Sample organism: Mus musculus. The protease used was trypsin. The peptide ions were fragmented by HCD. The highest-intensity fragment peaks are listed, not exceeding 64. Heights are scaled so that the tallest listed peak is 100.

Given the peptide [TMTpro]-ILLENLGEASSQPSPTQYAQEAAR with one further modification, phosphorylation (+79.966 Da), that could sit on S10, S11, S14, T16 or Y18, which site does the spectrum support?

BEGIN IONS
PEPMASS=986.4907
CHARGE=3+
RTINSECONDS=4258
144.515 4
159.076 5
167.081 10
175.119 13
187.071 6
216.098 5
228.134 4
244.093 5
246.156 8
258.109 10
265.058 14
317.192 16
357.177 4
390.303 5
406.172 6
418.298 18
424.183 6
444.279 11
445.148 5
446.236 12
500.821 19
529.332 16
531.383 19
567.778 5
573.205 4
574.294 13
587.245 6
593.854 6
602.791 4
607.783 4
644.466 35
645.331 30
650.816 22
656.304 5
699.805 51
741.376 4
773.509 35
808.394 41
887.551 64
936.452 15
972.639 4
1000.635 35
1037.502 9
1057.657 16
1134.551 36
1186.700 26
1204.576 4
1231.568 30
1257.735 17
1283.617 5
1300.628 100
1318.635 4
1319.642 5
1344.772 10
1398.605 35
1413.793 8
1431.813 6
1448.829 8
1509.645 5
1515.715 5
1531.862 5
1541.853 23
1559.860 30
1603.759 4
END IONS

Modification at S14 explains y10++ at 567.778, y9 at 1037.502 and y10 at 1134.551; modification at T16 does not. When tested against y12++ at 699.805, y12 at 1398.605 and b12 at 1559.860, the placement at S14 holds and the placement at S11 does not. Take y12++ at 699.805, y12 at 1398.605 and b12 at 1559.860: this evidence fits S14 and not S10. The site is S14, that is, [TMTpro]-ILLENLGEASSQPS[Phospho]PTQYAQEAAR.

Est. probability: 0.99
Matched peaks: internal-AS = 159.076, y1 = 175.119, internal-GE = 187.071, internal-SQ = 216.098, internal-NL = 228.134, internal-EN = 244.093, y2 = 246.156, internal-QE = 258.109, internal-PS[Phospho] = 265.058, y3 = 317.192, internal-LEN = 357.177, a1 = 390.303, b1 = 418.298, y4 = 446.236, b2 = 531.383, y10++ = 567.778, y5 = 574.294, b3 = 644.466, y6 = 645.331, y12-H3PO4++ = 650.816, y12++ = 699.805, b4 = 773.509, y7 = 808.394, b5 = 887.551, y8 = 936.452, a6 = 972.639, b6 = 1000.635, y9 = 1037.502, b7 = 1057.657, y10 = 1134.551, b8 = 1186.700, b9 = 1257.735, y12-H3PO4 = 1300.628, b10 = 1344.772, y12 = 1398.605, b11-H2O = 1413.793, y13-NH3 = 1509.645, y14-H3PO4 = 1515.715, a12 = 1531.862, b12-H2O = 1541.853, b12 = 1559.860